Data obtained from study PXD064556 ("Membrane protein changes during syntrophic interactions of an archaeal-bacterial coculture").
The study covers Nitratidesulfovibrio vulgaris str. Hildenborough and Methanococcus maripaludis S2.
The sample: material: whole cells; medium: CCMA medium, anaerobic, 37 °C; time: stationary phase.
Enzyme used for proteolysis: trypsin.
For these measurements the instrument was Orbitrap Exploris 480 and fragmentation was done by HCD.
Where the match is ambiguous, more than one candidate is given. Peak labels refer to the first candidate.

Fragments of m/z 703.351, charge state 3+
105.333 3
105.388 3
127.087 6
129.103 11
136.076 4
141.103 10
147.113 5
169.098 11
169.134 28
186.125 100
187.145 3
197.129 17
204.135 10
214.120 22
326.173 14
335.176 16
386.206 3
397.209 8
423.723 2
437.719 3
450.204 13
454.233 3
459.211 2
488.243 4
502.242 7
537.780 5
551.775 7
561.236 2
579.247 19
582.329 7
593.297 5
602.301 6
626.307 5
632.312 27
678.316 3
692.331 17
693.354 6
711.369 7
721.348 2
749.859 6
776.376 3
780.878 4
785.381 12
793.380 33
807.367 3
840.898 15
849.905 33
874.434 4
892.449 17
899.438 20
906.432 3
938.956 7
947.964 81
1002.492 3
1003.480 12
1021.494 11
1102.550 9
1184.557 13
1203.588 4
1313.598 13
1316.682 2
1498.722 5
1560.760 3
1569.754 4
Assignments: 147.113 [y1+ +K], 204.135 [y2+ +G], 335.176 [y3+ +M], 450.204 [y4+ +D], 579.247 [y5+ +E], 692.331 [y6+ +I], 793.380 [y7+ +T], 892.449 [y8+ +V], 1021.494 [y9+ +E], 1184.557 [y10+ +Y], 1313.598 [y11+ +E], 721.348 [y12++ +K], 1498.722 [y13+ +G], 749.859 [y13++], 1569.754 [y14+ +A], 785.381 [y14++], 849.905 [y15++ +E], 899.438 [y16++ +V], 947.964 [y17++ +P], 632.312 [y17+++], 214.120 [b2+ +NV], 129.103 [y1-H2O+], 561.236 [y5-H2O+], 874.434 [y8-H2O+], 437.719 [y8-H2O++], 1003.480 [y9-H2O+], 502.242 [y9-H2O++], 776.376 [y14-H2O++], 840.898 [y15-H2O++], 938.956 [y17-H2O++], 593.297 [b6-NH3+], 454.233 [b9-NH3++], 186.125 [a2+], 169.134 [int(VP-CO)], 197.129 [int(VP)], 326.173 [int(PVE)], 386.206 [int(EAGK)], 397.209 [int(PVEA)], 459.211 [int(TIED)], 582.329 [int(PVEAGK)], 136.076 [imm(Y)]
Assignment: NVPVEAGKEYEVTIEDMGK
Certainty: 99%
PTMs: none
Molecular formula: C91H146N22O33S
Bond coverage: 17 of 18
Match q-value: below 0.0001
Observed mass: 2107.031 Da
Order not shown by the fragments: N1-V2